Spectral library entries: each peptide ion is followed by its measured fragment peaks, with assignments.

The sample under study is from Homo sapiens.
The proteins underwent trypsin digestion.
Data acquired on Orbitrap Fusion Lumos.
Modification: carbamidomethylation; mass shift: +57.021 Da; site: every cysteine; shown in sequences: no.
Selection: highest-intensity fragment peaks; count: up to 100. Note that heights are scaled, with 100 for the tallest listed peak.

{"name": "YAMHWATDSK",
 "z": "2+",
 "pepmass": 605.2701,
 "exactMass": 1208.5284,
 "mz": [110.070, 113.943, 120.080, 123.946, 129.101, 129.389, 130.085, 136.074, 147.111, 149.080, 149.111, 149.122, 149.160, 158.228, 175.117, 185.164, 187.143, 207.110, 216.134, 223.156, 234.142, 235.105, 269.105, 324.145, 324.186, 350.982, 391.230, 392.233, 422.696, 450.215, 474.207, 475.208, 488.216, 503.199, 521.252, 523.741, 587.291, 588.280, 611.252, 689.297, 707.326, 748.871, 844.387, 975.423, 976.395, 981.444, 982.427, 994.496, 996.448],
 "intensity": [51, 7, 17, 7, 74, 7, 19, 54, 31, 8, 15, 31, 45, 8, 33, 22, 9, 32, 11, 10, 100, 32, 20, 17, 12, 11, 20, 38, 20, 23, 12, 18, 16, 13, 24, 21, 35, 15, 24, 14, 58, 13, 26, 26, 36, 16, 15, 13, 13],
 "ann": ["imm(H)", "", "", "", "y1-H2O", "", "y1-NH3", "imm(Y)", "y1", "", "", "", "", "", "", "", "", "a2", "y2-H2O", "", "y2", "b2", "internal MH", "internal HW", "", "", "", "", "y7^2", "y4", "", "a4", "y8^2", "b4", "y5", "y9^2", "", "", "", "", "y6", "", "y7", "y8", "b8", "", "", "", ""]}
Probability correct: 0.99

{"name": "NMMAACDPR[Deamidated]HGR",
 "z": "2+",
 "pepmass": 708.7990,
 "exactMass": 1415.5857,
 "mz": [129.102, 153.066, 170.092, 175.090, 175.119, 186.123, 200.103, 203.085, 212.139, 218.096, 229.064, 232.140, 246.091, 263.088, 274.122, 276.064, 312.171, 317.129, 318.095, 327.167, 332.230, 334.126, 347.104, 349.136, 349.190, 352.172, 359.121, 360.105, 361.184, 362.120, 369.200, 377.132, 380.210, 388.165, 418.141, 426.182, 431.143, 443.209, 448.169, 449.704, 474.186, 476.709, 480.249, 485.220, 490.224, 495.293, 499.236, 502.180, 512.225, 519.206, 520.740, 544.773, 549.181, 563.291, 564.757, 577.746, 580.333, 586.259, 606.312, 610.317, 623.338, 629.273, 643.267, 651.780, 656.774, 678.295, 678.792, 687.297, 691.786, 695.359, 699.820, 700.294, 721.339, 738.365, 760.306, 794.264, 855.390, 881.369, 898.396, 908.396, 926.426, 942.463, 952.404, 969.433, 979.430, 997.463, 1005.400, 1023.441, 1040.470, 1045.459, 1050.450, 1056.496, 1124.441, 1125.460, 1128.505, 1154.483, 1171.510, 1200.547, 1242.556, 1260.573],
 "intensity": [7, 7, 61, 4, 24, 4, 5, 6, 10, 79, 6, 26, 96, 3, 6, 3, 3, 5, 3, 3, 4, 5, 4, 6, 4, 4, 5, 12, 5, 4, 78, 71, 3, 4, 5, 4, 8, 6, 28, 3, 4, 4, 3, 7, 3, 20, 3, 7, 6, 11, 11, 3, 10, 3, 7, 10, 59, 18, 35, 3, 100, 3, 4, 5, 3, 5, 5, 11, 4, 9, 5, 20, 9, 15, 5, 9, 31, 21, 32, 3, 46, 3, 34, 38, 5, 70, 8, 46, 48, 3, 4, 5, 5, 3, 44, 26, 27, 6, 18, 3],
 "ann": ["", "", "", "internal MA-CO", "y1", "", "", "internal MA", "", "a2", "b2-NH3", "y2", "b2", "internal MM", "internal MAA", "internal CD", "", "", "", "", "", "internal MMA", "internal ACD", "a3", "", "y3-NH3", "b3-H2O", "b3-NH3", "", "", "y3", "b3", "", "", "internal AACD", "", "b4-NH3", "", "b4", "y7^2", "", "y8-NH3^2", "", "y8^2", "", "", "", "b5-NH3", "y9-NH3^2", "b5", "y9^2", "", "", "", "", "y10-NH3^2", "", "y10^2", "y5-NH3", "", "y5", "", "y11-NH3^2", "y11^2", "", "", "", "", "", "", "", "precursor-NH3^2", "y6-NH3", "y6", "", "b7", "", "y7-NH3", "y7", "", "", "", "y8-NH3", "y8", "", "", "", "y9-NH3", "y9", "", "", "", "", "", "", "y10-NH3", "y10", "", "", ""]}
Probability correct: 0.90

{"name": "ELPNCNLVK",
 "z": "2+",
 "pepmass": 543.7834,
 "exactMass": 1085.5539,
 "mz": [110.071, 129.066, 129.102, 130.086, 136.075, 141.065, 143.117, 147.113, 159.077, 167.081, 173.128, 175.119, 178.216, 184.108, 187.071, 197.128, 201.123, 211.180, 212.103, 213.086, 215.139, 225.123, 226.082, 231.098, 239.113, 239.175, 243.134, 244.092, 244.164, 246.181, 254.148, 256.128, 267.107, 275.081, 288.119, 288.202, 297.120, 322.212, 333.192, 340.224, 341.222, 351.203, 352.204, 353.215, 359.265, 372.134, 380.197, 388.167, 405.697, 412.146, 414.206, 421.285, 422.721, 430.249, 441.171, 442.175, 443.251, 448.241, 469.149, 473.307, 474.267, 486.176, 499.297, 502.206, 508.310, 525.321, 526.297, 554.250, 571.266, 572.281, 582.236, 590.301, 599.261, 601.277, 633.338, 634.326, 658.388, 669.301, 670.332, 681.302, 698.329, 699.323, 700.370, 701.382, 730.347, 731.352, 747.381, 758.352, 770.359, 772.411, 773.412, 792.376, 798.346, 810.384, 827.404, 844.435, 855.373, 885.495, 956.424, 984.400],
 "intensity": [10, 5, 11, 8, 17, 4, 8, 23, 4, 3, 10, 12, 6, 3, 4, 25, 9, 6, 10, 8, 96, 7, 5, 3, 5, 9, 10, 6, 3, 7, 4, 5, 3, 3, 3, 7, 3, 8, 3, 10, 3, 8, 11, 3, 3, 5, 3, 5, 11, 6, 13, 3, 100, 4, 6, 7, 3, 4, 4, 4, 10, 11, 3, 4, 4, 4, 8, 6, 6, 5, 9, 4, 23, 3, 14, 5, 10, 3, 5, 7, 10, 3, 3, 4, 3, 9, 39, 3, 3, 7, 11, 3, 4, 5, 6, 96, 4, 4, 3, 5],
 "ann": ["", "", "y1-H2O", "y1-NH3", "", "", "", "y1", "", "", "", "", "", "internal PN-CO", "", "", "", "", "internal PN", "", "a2", "b2-H2O", "", "", "", "", "b2", "", "", "y2", "", "", "", "internal NC", "", "", "", "", "", "", "", "", "", "", "y3", "internal PNC", "", "internal CNL", "", "", "y7-NH3^2", "", "y7^2", "", "", "", "", "", "", "y4", "", "internal PNCN", "", "internal NCNL", "", "", "", "", "", "", "", "", "internal PNCNL", "", "y5", "", "", "", "", "", "internal PNCNLV", "", "", "", "", "", "y6", "", "", "", "", "", "", "", "y7-NH3", "y7", "", "", "", ""]}
Probability correct: 0.99

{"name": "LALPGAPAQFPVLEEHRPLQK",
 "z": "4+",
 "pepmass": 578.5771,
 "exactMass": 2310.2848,
 "mz": [157.133, 157.146, 159.091, 159.200, 169.097, 169.133, 170.059, 172.115, 173.128, 175.119, 185.128, 197.128, 204.261, 217.136, 226.118, 240.133, 243.134, 245.131, 249.160, 253.191, 275.171, 283.144, 297.155, 298.211, 299.137, 339.200, 344.200, 394.210, 410.239, 416.235, 444.223, 449.257, 452.288, 465.756, 483.201, 485.307, 486.151, 488.256, 495.332, 505.223, 521.672, 522.268, 523.323, 575.322, 575.815, 596.995, 600.334, 601.339, 624.856, 635.346, 641.411, 664.876, 669.332, 672.033, 673.382, 714.426, 738.409, 746.917, 761.415, 778.473, 779.460, 802.439, 803.433, 811.449, 813.497, 814.489, 819.461, 830.942, 831.457, 846.469, 861.456, 886.468, 894.988, 907.513, 908.503, 912.561, 930.509, 959.014, 959.528, 989.469, 1036.556, 1149.632, 1248.689, 1249.727, 1345.759],
 "intensity": [23, 6, 6, 4, 10, 16, 5, 4, 6, 7, 37, 10, 5, 27, 32, 5, 6, 23, 5, 6, 5, 7, 26, 10, 7, 10, 18, 8, 20, 5, 9, 18, 7, 10, 6, 9, 6, 12, 6, 14, 6, 22, 27, 31, 10, 18, 9, 15, 13, 9, 9, 6, 10, 18, 100, 22, 6, 36, 7, 13, 7, 9, 11, 9, 25, 8, 7, 7, 10, 14, 7, 6, 28, 14, 6, 23, 14, 10, 10, 7, 18, 23, 9, 8, 15],
 "ann": ["a2", "", "", "", "internal AP", "internal PV-CO", "", "", "", "", "b2", "internal PV", "", "", "internal PGA", "internal APA", "internal LE", "", "", "", "y2", "", "internal PAQ", "b3", "", "internal PLQ", "", "internal PGAPA", "", "", "internal PAQF", "y11^3", "b5", "", "", "y4", "", "", "a6", "", "", "internal PGAPAQ", "b6", "y9^2", "", "y15^3", "", "", "y10^2", "", "y5", "y11-NH3^2", "", "y18^3", "y11^2", "", "y12-NH3^2", "y12^2", "", "y6", "", "b9-NH3", "", "", "", "", "b9", "", "", "y14^2", "", "y15-NH3^2", "y15^2", "y7", "", "", "y16^2", "y17^2", "", "", "y8", "y9", "y10", "", "y11"]}
Probability correct: 0.99